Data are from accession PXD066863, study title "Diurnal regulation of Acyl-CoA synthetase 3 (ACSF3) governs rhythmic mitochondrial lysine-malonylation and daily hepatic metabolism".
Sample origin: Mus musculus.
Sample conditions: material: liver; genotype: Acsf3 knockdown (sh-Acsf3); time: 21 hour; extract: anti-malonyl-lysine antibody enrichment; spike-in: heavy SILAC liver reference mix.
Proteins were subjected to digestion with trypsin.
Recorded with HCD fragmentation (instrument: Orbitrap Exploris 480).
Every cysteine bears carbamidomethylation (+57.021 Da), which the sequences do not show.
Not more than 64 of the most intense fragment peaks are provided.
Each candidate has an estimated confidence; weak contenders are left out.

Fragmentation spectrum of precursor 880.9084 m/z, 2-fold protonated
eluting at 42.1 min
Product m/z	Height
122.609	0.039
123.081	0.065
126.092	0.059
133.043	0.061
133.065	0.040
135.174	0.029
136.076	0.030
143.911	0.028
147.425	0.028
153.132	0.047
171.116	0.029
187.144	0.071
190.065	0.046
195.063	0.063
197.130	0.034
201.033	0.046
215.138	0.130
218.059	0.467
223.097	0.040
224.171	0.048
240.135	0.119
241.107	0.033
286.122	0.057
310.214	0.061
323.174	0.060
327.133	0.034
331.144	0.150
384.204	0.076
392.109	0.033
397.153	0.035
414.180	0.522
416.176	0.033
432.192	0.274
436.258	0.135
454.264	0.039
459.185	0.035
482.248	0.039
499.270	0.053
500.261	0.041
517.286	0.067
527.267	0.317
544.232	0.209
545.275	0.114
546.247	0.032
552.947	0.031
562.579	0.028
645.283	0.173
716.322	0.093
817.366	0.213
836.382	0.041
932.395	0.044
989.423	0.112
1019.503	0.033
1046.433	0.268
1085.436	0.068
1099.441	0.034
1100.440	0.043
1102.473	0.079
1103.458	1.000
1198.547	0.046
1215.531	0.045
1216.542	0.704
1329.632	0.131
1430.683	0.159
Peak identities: y1 +K[Label:13C(6)] at 153.132, y2 +A at 224.171, y3 +C at 384.204, y4 +C at 544.232, y5 +T at 645.283, y6 +A at 716.322, y7 +T at 817.366, y8 +D at 932.395, y9 +G at 989.423, y10 +G at 1046.433, y11 +G at 1103.458, y12 +I at 1216.542, y13 +I at 1329.632, y14 +T at 1430.683, b2 +GC at 218.059, b3 +I at 331.144, b4 +T at 432.192, b5 +I at 545.275, y11-H2O at 1085.436, y12-H2O at 1198.547, b4-H2O at 414.180, b5-H2O at 527.267, a2 at 190.065, a5 at 517.286, int(IT-CO) at 187.144, int(IT-H2O) at 197.130, int(IT) at 215.138, int(CCA) at 392.109, Imm-C(cam) at 133.043
Possible identities:
  GCITIIGGGDTATCCAK[Label:13C(6)] [99%]
Calculated monoisotopic mass: 1759.7999 Da
Precursor error: +1.4 ppm
Bonds covered: 15 of 16
Source protein: Phosphoglycerate kinase 1 (Pgk1, P09411)
Taxon: Mus musculus